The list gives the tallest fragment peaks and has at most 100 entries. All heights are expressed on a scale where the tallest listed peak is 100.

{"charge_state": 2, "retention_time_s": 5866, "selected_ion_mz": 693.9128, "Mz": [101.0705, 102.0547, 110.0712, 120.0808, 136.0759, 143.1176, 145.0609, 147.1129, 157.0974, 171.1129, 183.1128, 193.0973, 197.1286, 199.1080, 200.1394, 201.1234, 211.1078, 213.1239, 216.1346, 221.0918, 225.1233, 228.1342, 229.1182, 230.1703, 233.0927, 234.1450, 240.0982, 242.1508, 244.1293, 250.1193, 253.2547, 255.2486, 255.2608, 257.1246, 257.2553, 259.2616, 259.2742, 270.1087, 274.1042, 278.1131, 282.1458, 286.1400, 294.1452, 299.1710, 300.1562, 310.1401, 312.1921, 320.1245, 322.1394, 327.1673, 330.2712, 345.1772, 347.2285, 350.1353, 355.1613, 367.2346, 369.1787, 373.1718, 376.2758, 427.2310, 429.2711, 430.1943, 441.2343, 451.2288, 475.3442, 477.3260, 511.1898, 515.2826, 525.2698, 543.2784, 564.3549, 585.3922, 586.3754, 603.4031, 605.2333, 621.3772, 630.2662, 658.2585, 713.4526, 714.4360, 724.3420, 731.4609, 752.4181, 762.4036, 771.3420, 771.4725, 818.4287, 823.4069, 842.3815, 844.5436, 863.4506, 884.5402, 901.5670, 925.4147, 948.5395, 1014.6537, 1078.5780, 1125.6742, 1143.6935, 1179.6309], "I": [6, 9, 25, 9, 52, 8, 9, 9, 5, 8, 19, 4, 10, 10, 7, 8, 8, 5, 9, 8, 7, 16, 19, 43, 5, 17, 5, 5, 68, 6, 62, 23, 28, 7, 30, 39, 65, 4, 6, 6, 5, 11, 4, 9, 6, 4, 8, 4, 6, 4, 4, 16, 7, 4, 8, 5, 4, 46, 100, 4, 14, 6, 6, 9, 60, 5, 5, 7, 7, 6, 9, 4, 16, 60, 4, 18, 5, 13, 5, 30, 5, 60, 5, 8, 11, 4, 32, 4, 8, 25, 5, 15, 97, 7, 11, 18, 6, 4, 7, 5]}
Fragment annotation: y1 +K(+229.16) (376.2758), y2 +V (475.3442), y3 +Q (603.4031), y4 +Q (731.4609), y5 +L (844.5436), y6 +G (901.5670), y7 +I (1014.6537), y8 +E (1143.6935), b2 +SG (145.0609), b3 +V (244.1293), b4 +E (373.1718), b6 +IG (543.2784), y3-H2O (585.3922), y3-NH3 (586.3754), y4-H2O (713.4526), y4-NH3 (714.4360), y6-NH3 (884.5402), y8-H2O (1125.6742), b4-H2O (355.1613), b6-H2O (525.2698), a3 (216.1346), a4 (345.1772), a6 (515.2826), internal-IG-CO (143.1176), internal-GV (157.0974), internal-IG (171.1129), internal-QV-CO (200.1394), internal-VE-CO (201.1234), internal-VE-H2O (211.1078), internal-QV (228.1342), internal-VE (229.1182), internal-LQ (242.1508), internal-QQ (257.1246), internal-EIG-H2O (282.1458), internal-GVE (286.1400), internal-GLQ (299.1710), internal-EIG (300.1562), internal-GLQQ (427.2310), Imm-Q (101.0705), Imm-E (102.0547), whole tag (230.1703)
Proposed sequence: SGVEIGLQQVK(+229.16)
Reliability: secure
Monoisotopic mass: 1385.8081 Da
Mass error: +2.1 ppm
Share of listed intensity explained: 55%
Bond coverage: 9 of 10
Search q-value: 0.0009
Neutral mass: 1385.811 Da

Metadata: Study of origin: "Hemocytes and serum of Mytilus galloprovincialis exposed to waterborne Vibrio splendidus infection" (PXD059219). The sample under study is from Mytilus galloprovincialis. The digest was prepared with trypsin. Spectrometer: LTQ Orbitrap Elite.